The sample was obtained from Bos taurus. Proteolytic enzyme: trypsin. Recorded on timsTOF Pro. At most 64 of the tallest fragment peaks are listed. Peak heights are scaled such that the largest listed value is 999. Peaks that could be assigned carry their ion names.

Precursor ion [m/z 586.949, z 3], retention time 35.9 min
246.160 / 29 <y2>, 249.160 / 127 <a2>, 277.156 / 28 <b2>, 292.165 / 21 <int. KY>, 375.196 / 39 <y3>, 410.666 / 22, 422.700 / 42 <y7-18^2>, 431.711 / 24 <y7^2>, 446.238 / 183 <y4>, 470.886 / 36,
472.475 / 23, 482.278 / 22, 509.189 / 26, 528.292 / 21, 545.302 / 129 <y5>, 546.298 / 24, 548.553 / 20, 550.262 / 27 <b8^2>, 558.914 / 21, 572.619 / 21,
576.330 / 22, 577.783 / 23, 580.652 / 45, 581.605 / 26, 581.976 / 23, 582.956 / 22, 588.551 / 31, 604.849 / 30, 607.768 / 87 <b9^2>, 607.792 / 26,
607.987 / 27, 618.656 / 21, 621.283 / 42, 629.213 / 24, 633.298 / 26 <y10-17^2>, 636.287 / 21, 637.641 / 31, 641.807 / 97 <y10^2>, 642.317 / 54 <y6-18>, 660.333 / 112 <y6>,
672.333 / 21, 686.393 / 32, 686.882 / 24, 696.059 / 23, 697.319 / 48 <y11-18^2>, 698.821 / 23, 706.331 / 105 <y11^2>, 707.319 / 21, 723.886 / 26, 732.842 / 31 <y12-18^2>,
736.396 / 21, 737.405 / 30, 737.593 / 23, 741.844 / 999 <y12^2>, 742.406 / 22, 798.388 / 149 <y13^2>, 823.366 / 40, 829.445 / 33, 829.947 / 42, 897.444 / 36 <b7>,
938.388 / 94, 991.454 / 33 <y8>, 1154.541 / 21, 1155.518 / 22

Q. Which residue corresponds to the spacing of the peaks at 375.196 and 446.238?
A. Delta = 71.042; match: alanine (A) (residue mass 71.037).

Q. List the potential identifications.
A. YLAEKYEW[+15.9949]DVAEAR
How sure: 90%

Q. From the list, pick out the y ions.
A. y2, y3, y4, y5, y6, y7, y8, y10, y11, y12 and y13.

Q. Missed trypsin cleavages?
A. The count is 1, after K5.